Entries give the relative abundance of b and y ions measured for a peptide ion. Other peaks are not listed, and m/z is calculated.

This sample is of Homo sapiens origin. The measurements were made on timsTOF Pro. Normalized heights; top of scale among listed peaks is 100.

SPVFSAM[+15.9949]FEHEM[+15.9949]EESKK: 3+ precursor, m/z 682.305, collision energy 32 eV
491.282 100 y4
589.298 30 b6
655.290 68 y10 2+
764.326 59 y12 2+
807.842 92 y13 2+
881.377 26 y14 2+
896.403 38 y7
930.911 78 y15 2+
949.900 77 b16 2+
1033.462 49 y8

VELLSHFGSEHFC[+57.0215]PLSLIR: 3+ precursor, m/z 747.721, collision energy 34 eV
342.202 37 b3
455.286 81 b4
488.319 83 y4
618.804 87 b11 2+
692.338 80 b12 2+
698.456 90 y6
708.359 56 y12 2+
772.354 79 b13 2+
826.446 11 b7
850.422 100 y14 2+
858.487 57 y7
893.938 73 y15 2+
950.480 26 y16 2+
1005.555 30 y8
1034.022 92 b18 2+
1071.544 59 y18 2+
1099.542 34 b10

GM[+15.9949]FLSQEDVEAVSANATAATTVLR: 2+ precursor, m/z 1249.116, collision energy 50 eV
352.133 75 b3
387.271 73 y3
465.217 35 b4
488.319 42 y4
552.249 82 b5
589.367 82 y5
660.404 73 y6
680.307 82 b6
731.441 14 y7
809.350 76 b7
832.489 80 y8
903.526 100 y9
924.377 87 b8
1017.569 15 y10
1023.445 90 b9
1152.488 56 b10
1175.638 18 y12
1223.525 14 b11
1274.706 83 y13
1322.593 72 b12
1345.743 32 y14
1474.786 38 y15